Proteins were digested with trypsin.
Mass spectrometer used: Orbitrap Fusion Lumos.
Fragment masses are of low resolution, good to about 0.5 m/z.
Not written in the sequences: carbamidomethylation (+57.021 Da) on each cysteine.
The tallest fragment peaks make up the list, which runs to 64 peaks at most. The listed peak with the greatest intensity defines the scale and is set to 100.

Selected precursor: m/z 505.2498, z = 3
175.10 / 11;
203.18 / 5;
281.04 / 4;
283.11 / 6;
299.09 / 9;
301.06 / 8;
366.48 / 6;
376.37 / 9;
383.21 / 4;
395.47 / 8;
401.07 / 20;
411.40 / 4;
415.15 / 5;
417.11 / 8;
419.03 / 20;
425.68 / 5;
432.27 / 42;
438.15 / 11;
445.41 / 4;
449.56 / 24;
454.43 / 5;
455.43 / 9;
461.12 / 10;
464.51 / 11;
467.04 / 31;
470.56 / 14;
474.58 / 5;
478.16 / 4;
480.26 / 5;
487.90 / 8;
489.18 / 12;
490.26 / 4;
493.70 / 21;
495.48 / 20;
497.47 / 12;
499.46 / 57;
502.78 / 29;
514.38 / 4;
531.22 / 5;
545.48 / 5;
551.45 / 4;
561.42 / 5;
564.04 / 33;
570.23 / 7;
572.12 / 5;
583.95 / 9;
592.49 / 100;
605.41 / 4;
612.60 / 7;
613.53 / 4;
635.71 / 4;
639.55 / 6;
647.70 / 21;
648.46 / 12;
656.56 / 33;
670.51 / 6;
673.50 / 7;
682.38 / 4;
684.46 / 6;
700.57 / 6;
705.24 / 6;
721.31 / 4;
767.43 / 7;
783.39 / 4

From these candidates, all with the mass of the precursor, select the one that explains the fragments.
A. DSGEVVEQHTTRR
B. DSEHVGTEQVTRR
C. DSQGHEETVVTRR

DSQGHEETVVTRR, option C. Count of matched b and y ions: 8 for A, 8 for B and 11 for C.

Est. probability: 99%
Interpreted peaks: 592.49 (y10^2 or b11^2), 499.46 (prec-H2O^3), 432.27 (y3), 564.04 (y9^2), 656.56 (y11^2), 467.04 (y12^3), 495.48 (y8^2), 175.10 (y1), 438.15 (y11^3), 376.37 (y9^3), 670.51 (b12^2), 203.18 (b2), 531.22 (y4), 783.39 (b7)